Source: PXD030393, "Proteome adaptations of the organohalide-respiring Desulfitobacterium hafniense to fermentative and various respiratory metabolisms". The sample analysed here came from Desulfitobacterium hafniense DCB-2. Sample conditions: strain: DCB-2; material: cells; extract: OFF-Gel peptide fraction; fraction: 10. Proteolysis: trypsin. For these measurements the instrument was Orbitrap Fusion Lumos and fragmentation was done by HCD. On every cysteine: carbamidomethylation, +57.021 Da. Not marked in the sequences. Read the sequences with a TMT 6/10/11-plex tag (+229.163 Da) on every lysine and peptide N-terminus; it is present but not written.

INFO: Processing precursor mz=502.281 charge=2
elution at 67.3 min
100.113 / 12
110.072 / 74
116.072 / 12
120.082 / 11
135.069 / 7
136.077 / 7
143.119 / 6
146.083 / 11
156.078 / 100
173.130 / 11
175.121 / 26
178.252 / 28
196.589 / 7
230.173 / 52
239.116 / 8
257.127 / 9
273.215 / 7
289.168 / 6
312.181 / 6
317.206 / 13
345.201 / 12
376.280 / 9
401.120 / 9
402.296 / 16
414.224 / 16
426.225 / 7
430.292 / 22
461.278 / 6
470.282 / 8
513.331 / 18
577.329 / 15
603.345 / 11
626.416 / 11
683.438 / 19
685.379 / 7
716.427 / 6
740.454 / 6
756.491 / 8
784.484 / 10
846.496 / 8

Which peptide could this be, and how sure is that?
1. SIM(ox)LGTH 98%

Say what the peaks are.
immonium H at 110.072 | y1 at 156.078 | tag ion at 230.173 | y2-H2O at 239.116 | y2 at 257.127 | b1 at 317.206 | a2 at 402.296 | b2 at 430.292 | p-CH4SO²⁺ at 470.282 | b3-CH4SO at 513.331 | b3 at 577.329 | b4-CH4SO at 626.416 | b5-CH4SO at 683.438 | b6-CH4SO at 784.484

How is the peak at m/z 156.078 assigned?
The signal at m/z 156.078 corresponds to y1, namely the last residue (H), charge 1+.

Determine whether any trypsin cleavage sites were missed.
No site was missed.